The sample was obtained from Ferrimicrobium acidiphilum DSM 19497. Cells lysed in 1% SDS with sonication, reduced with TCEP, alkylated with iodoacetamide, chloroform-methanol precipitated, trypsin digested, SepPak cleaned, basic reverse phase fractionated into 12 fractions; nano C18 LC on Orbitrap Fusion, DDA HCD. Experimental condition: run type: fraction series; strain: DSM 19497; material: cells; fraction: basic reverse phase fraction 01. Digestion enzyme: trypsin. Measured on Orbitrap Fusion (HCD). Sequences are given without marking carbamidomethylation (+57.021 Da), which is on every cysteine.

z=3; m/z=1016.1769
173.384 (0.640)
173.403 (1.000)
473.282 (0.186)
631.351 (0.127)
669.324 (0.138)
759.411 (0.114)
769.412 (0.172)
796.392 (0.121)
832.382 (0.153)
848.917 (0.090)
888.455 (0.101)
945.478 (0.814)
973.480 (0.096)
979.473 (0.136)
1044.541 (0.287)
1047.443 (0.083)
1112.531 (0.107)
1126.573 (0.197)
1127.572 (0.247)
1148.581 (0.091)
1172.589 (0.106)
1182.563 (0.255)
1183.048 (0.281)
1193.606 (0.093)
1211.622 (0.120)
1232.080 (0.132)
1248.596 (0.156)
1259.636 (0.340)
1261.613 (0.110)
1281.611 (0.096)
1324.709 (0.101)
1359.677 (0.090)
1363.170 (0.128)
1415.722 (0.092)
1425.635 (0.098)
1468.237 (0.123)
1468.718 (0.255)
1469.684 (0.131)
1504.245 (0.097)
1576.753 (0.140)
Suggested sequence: TTIDPQIIDDVIFGCVSQVGEQSANIAR (0.90)
Modified residues: only the fixed ones; Share of listed intensity explained: 34%; Backbone bonds with an ion: 12 of 27; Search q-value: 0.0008; Precursor neutral mass: 3045.509 Da; Order not fixed by the main ion series: T1-I7, I8-D10, F13-V16, S23-A24, N25-R28
Peak assignments: 945.478 y9; 1259.636 y12; 1044.541 y10; 473.282 y4; 769.412 b7; 631.351 y6; 1211.622 b11; 759.411 y7; 1112.531 b10; 1172.589 y11; 888.455 y8; 1324.709 b12; 1193.606 b11-H2O